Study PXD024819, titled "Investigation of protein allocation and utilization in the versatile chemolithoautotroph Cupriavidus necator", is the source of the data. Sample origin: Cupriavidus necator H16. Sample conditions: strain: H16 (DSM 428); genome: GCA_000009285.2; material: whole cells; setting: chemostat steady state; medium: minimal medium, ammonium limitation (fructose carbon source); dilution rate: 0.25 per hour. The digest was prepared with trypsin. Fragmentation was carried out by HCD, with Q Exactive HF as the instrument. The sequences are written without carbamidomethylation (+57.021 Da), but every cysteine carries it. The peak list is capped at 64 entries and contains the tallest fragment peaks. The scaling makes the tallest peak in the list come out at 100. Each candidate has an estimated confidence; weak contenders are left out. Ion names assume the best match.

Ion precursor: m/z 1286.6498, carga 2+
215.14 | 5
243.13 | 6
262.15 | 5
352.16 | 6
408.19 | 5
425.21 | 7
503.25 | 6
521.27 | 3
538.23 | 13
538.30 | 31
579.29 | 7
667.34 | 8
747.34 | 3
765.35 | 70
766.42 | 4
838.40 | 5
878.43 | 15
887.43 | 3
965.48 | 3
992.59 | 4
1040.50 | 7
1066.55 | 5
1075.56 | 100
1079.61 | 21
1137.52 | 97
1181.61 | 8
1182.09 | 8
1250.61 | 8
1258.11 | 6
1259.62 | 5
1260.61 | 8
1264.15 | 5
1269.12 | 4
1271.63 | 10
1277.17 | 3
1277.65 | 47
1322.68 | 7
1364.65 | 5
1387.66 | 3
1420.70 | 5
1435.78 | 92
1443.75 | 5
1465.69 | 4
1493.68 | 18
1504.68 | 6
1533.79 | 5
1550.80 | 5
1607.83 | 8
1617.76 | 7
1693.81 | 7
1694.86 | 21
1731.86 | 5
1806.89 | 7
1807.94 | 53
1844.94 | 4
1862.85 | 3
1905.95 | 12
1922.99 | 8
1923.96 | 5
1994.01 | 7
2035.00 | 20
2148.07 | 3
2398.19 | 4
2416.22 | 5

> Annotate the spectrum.
y2 +SR (262.15) | y3 +Y (425.21) | y4 +L (538.30) | y5 +E (667.34) | y6 +V (766.42) | y8 +LI (992.59) | y9 +S (1079.61) | y11 +NE (1322.68) | y12 +I (1435.78) | y13 +D (1550.80) | y14 +G (1607.83) | y15 +S (1694.86) | y16 +I (1807.94) | y17 +D (1922.99) | y18 +A (1994.01) | y19++ +R (1075.56) | y21++ +PD (1181.61) | b5 (579.29) | b7 +AD (765.35) | b8 +I (878.43) | b9 +S (965.48) | b11 +GD (1137.52) | b12 +I (1250.61) | b13 +N (1364.65) | b14 +E (1493.68) | b14++ (747.34) | b16 +SL (1693.81) | b17 +I (1806.89) | b18 +V (1905.95) | b19 +E (2035.00) | b20 +L (2148.07) | b22 +YS (2398.19) | y3-NH3 (408.19) | y4-NH3 (521.27) | y13-NH3 (1533.79) | y19-H2O++ (1066.55) | b16-H2O++ (838.40) | a14 (1465.69) | precursor-H2O++ (1277.65) | int EL-CO (215.14) | int EL (243.13)

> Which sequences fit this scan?
* [-17.0265]-QVPDRADISGDINESLIVELYSR 0.99

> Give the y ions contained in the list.
y2, y3, y4, y5, y6, y8, y9, y11, y12, y13, y14, y15, y16, y17, y18, y19 and y21.